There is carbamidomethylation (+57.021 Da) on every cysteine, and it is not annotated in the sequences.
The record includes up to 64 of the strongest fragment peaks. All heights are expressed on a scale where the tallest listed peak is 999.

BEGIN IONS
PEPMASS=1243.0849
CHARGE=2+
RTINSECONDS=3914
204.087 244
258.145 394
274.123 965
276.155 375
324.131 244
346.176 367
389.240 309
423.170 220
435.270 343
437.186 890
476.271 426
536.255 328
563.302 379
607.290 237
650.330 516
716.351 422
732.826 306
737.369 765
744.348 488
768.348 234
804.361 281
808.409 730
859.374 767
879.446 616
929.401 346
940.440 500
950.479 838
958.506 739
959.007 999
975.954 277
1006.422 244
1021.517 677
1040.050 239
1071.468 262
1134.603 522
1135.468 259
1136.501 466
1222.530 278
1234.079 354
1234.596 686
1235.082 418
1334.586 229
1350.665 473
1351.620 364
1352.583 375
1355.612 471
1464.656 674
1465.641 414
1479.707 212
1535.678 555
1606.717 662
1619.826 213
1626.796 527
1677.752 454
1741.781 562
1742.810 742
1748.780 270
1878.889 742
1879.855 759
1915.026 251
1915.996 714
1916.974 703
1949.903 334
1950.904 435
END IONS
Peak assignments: y2 = 276.155, y3 = 389.240, y4 = 476.271, y5 = 563.302, y6 = 650.330, y7 = 737.369, y8 = 808.409, y9 = 879.446, y10 = 950.479, y11 = 1021.517, y12 = 1134.603, y14 = 1350.665, y15 = 1479.707, y16 = 1626.796, y17 = 1741.781, y18 = 1878.889, y19 = 1949.903, b2 = 274.123, b3 = 437.186, b4 = 536.255, b5 = 607.290, b6 = 744.348, b7 = 859.374, b9 = 1135.468, b10 = 1222.530, b12 = 1464.656, b12++ = 732.826, b13 = 1535.678, b13++ = 768.348, b14 = 1606.717, b15 = 1677.752, b16 = 1748.780, y2-H2O = 258.145, a6 = 716.351, precursor-H2O++ = 1234.079, int. AHD = 324.131, int. CYV = 423.170, y19 M+1 = 1950.904
Match: LCYVAHDFESELAAAASSSSLEK - 99%
Modified residues: only the fixed ones | Formula: C107H165N27O39S | Calculated mass: 2484.1479 Da | Precursor mass error: +3.0 ppm | Order not fixed by the main ion series: L1-C2, E22-K23

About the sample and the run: The protease used was trypsin. The peptide ions were fragmented by HCD.